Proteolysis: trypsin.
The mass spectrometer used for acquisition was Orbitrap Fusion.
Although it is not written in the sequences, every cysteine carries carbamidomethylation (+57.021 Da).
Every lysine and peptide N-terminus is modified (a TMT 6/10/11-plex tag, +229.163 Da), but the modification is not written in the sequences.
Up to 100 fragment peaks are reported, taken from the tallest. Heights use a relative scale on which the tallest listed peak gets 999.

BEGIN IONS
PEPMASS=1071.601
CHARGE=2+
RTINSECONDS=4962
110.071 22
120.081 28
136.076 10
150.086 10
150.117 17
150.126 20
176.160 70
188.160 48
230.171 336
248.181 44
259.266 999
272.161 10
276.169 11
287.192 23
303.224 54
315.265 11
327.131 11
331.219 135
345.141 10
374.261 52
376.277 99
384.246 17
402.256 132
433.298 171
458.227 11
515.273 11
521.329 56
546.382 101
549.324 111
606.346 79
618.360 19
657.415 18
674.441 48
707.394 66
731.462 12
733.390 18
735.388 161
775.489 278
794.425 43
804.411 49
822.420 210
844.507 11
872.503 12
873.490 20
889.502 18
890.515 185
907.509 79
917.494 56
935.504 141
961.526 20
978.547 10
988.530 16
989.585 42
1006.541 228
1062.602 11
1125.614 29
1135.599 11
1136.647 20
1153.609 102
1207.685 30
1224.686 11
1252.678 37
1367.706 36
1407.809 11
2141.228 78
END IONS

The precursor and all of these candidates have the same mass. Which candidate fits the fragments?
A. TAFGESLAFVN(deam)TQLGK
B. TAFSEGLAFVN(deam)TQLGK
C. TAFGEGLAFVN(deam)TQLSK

A. Matching b and y ions: 21 for A, 18 for B and 7 for C.

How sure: confident
Assigned peaks: 230.17 (intact tag), 775.49 (y5), 1006.54 (b8), 822.42 (b6), 890.52 (y6), 433.30 (y2), 735.39 (b5), 935.50 (b7), 331.22 (b1), 402.26 (b2), 549.32 (b3), 1153.61 (b9), 546.38 (y3), 376.28 (y1), 907.51 (a7), 606.35 (b4), 707.39 (a5), 521.33 (a3), 917.49 (b7-H2O), 303.22 (a1), 374.26 (a2), 804.41 (b6-H2O), 674.44 (y4), 794.43 (a6), 989.59 (y7), 1252.68 (b10), 1367.71 (b11), 1207.69 (y9), 1125.61 (a9), 120.08 (imm F), 1136.65 (y8), 873.49 (y6-NH3), 657.42 (y4-NH3), 384.25 (b2-H2O), 988.53 (b8-H2O), 872.50 (y6-H2O), 1224.69 (a10), 327.13 (internal-N(deam)TQ-H2O), 1135.60 (b9-H2O), 1407.81 (y11), 1062.60 (p-H2O++), 458.23 (internal-N(deam)TQL), 978.55 (a8), 345.14 (internal-N(deam)TQ), 272.16 (internal-SLA)